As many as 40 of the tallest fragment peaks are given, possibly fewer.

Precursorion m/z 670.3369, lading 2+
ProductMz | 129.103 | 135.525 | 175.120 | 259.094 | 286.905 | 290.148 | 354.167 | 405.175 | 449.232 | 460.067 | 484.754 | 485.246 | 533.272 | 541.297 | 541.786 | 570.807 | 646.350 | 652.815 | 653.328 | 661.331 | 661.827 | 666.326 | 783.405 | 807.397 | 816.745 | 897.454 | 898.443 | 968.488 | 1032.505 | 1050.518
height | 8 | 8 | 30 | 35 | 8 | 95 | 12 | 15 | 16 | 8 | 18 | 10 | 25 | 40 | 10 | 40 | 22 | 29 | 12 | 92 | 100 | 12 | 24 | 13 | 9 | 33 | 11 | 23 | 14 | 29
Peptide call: EELANHLKDDR - very high
Elemental formula: C55H90N18O21; Intensity explained: 79%; Bond coverage: 9 of 10; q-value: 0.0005; Protein: MobA-like NTP transferase domain-containing protein (SAMN02745219_00759, A0A1M6CUV4); Protein positions: 59-69; Observed mass: 1338.659 Da
Peak labels: p-NH3²⁺ 661.827, y2 290.148, p-H2O²⁺ 661.331, y9²⁺ 541.297, b2 259.094, y7 897.454, y1 175.120, b9 1050.518, y4 533.272, y6 783.405, y8 968.488, y5 646.350, y8²⁺ 484.754, y7²⁺ 449.232, y3 405.175, b9-H2O 1032.505, b7 807.397, b3-H2O 354.167

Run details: Sample organism: Desulfofundulus sp. TPOSR. Sample details: strain: TPOSR (DSM 110707); genome: GCF_011393055.1; material: cells; time: mid-exponential phase. Digestion was done with trypsin. Fragment spectra were generated by HCD and measured on Orbitrap Exploris 480.